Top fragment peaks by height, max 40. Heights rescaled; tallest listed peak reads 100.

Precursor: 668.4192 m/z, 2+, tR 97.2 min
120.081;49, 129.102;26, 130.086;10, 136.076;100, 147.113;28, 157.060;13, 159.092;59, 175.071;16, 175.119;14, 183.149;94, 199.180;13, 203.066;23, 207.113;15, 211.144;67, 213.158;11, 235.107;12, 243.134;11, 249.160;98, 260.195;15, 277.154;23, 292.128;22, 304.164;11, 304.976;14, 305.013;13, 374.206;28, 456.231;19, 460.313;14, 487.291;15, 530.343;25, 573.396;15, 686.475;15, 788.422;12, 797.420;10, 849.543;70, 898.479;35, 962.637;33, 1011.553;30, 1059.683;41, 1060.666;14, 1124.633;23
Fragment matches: 147.113 [y1]; 260.195 [y2]; 460.313 [y4]; 573.396 [y5]; 686.475 [y6]; 849.543 [y7]; 1059.683 [y9]; 530.343 [y9++]; 277.154 [b2]; 374.206 [b3]; 487.291 [b4]; 129.102 [y1-H2O]; 130.086 [y1-NH3]; 249.160 [a2]; 183.149 [int(LP-CO)]; 211.144 [int(LP)]; 136.076 [immonium Y]
Likeliest peptide: YLPLYILSLLK (firm, 99%)
Molecular formula: C68H110N12O15 | Monoisotopic mass: 1334.8214 Da | Error: +1.9 ppm | Intensity explained: 59%

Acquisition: Enzyme used for proteolysis: trypsin. Instrument and fragmentation method: Q Exactive HF-X, HCD.